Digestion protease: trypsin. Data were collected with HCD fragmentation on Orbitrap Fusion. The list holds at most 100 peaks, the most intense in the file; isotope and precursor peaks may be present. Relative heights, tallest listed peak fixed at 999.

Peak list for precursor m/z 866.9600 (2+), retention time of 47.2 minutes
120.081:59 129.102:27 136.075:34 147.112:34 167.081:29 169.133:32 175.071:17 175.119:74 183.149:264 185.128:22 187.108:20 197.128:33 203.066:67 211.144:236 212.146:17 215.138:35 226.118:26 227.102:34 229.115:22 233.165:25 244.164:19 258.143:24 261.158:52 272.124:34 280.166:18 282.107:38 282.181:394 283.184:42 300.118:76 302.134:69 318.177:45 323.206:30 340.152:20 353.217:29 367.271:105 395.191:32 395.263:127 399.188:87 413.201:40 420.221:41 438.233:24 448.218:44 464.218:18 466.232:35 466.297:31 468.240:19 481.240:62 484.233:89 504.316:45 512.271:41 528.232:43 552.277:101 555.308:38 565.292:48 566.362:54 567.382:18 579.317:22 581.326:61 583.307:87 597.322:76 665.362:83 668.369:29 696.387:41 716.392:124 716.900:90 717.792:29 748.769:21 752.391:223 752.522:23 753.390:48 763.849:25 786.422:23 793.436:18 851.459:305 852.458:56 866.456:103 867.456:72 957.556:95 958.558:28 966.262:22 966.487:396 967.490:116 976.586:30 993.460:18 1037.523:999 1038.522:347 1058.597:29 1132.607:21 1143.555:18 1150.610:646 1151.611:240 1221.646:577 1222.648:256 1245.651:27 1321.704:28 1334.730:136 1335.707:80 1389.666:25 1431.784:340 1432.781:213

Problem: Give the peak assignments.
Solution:
ion	m/z
y1	175.12
y2	318.18
y3	481.24
y4	552.28
y5	665.36
y6	752.39
y7	851.46
y8	966.49
y9	1037.52
y10	1150.61
y11	1221.65
y12	1334.73
y13	1431.78
y13^2	716.39
b2	203.07
b3	302.13
b4	399.19
b5	512.27
b6	583.31
b7	696.39
y3-17	464.22
y10-18	1132.61
b6-18	565.29
a2	175.07
VP-28 internal	169.13
PL-28 internal	183.15
LA internal	185.13
VS internal	187.11
VP internal	197.13
PL internal	211.14
PLA internal	282.18
PLAI internal	395.26
PLAIAD internal	581.33
immonium Y	136.08
PL internal+i	212.15
PLA internal+i	283.18
y13^2+i	716.90
y6+i	753.39
y7+i	852.46
y8+i	967.49
y9+i	1038.52
y10+i	1151.61
y11+i	1222.65
y13+i	1432.78

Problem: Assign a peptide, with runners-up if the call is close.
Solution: SDVPLAIADVSLAYE(+14.02)R 90%

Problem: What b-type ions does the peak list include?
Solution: b2, b3, b4, b5, b6 and b7.

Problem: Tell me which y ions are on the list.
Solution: y1, y2, y3, y4, y5, y6, y7, y8, y9, y10, y11, y12 and y13.